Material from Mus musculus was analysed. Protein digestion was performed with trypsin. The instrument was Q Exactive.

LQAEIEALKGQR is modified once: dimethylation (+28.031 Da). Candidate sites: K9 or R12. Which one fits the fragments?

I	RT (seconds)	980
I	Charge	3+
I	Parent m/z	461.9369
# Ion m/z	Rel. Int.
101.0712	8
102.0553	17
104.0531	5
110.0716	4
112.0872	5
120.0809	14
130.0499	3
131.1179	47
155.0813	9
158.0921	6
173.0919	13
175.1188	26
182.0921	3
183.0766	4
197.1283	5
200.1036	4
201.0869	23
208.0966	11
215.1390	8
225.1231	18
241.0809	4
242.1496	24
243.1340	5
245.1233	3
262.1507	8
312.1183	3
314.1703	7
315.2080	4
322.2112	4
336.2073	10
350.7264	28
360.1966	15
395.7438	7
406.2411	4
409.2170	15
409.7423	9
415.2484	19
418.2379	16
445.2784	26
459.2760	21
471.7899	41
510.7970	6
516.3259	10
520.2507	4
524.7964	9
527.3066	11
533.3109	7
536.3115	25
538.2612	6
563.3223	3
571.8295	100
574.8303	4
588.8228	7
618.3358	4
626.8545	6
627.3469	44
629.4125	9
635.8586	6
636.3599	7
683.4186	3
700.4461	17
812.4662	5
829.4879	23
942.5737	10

y1 at 175.1188 and y3 at 360.1966: consistent with K9, not with R12. site: K9 | peptide: LQAEIEALK[Dimethyl]GQR.

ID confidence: 0.90
Annotation: y1 at 175.12; y3 at 360.20; y4 at 516.33; y5 at 629.41; y5²⁺ at 315.21; y6 at 700.45; y6²⁺ at 350.73; y7 at 829.49; y7²⁺ at 415.25; y8 at 942.57; y8²⁺ at 471.79; y9²⁺ at 536.31; y10²⁺ at 571.83; y11²⁺ at 635.86; b2 at 242.15; y1-NH3 at 158.09; y6-NH3 at 683.42; y7-NH3 at 812.47; y7-H2O²⁺ at 406.24; y9-H2O²⁺ at 527.31; y11-H2O²⁺ at 626.85; y11-NH3²⁺ at 627.35; b2-NH3 at 225.12; int AE-CO at 173.09; int AE-H2O at 183.08; int QA at 200.10; int AE at 201.09; int EI-CO at 215.14; int EI at 243.13; int AEI at 314.17; imm Q at 101.07; imm E at 102.06; imm R-NH3 at 112.09; y11²⁺ iso1 at 636.36